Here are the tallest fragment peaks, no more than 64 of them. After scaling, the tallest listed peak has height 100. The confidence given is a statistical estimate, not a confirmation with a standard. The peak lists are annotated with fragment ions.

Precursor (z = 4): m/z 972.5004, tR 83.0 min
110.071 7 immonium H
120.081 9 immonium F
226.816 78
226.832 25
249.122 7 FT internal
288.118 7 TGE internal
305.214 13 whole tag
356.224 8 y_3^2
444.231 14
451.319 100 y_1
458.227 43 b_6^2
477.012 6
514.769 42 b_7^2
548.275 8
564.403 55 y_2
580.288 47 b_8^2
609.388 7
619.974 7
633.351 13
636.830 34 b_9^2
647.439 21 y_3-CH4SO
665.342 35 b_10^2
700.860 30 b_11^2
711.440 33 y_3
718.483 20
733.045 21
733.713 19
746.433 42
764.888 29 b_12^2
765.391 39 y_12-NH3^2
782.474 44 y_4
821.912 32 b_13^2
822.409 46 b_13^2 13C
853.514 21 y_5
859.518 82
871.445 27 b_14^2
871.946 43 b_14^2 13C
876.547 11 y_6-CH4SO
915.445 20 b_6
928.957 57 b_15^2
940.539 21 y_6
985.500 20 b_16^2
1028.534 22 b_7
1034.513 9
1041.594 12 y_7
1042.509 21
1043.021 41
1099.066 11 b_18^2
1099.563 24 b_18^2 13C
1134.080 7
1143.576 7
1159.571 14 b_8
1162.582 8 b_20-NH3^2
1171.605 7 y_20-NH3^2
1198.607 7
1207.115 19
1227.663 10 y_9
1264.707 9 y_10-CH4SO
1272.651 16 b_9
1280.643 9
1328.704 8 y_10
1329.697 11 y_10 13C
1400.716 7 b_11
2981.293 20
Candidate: (tmtpro)-EAEGSHIMLGAQNVDLNLSGAFTGETSAAM(ox)LK(tmtpro) - 0.99
Modified residues: a TMTpro tag on the N-terminus, oxidation on M30 and a TMTpro tag on K32
Calculated monoisotopic mass: 3885.9738 Da
Error: -0.3 ppm
Matched intensity: 69%
Cleavages seen: 21 of 31
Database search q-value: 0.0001
Order not fixed by the main ion series: E1-H6, N17-L18, S19-F22, G24-E25

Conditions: The protein sample was treated with trypsin for digestion. Measurements were performed with Orbitrap Fusion Lumos as the instrument.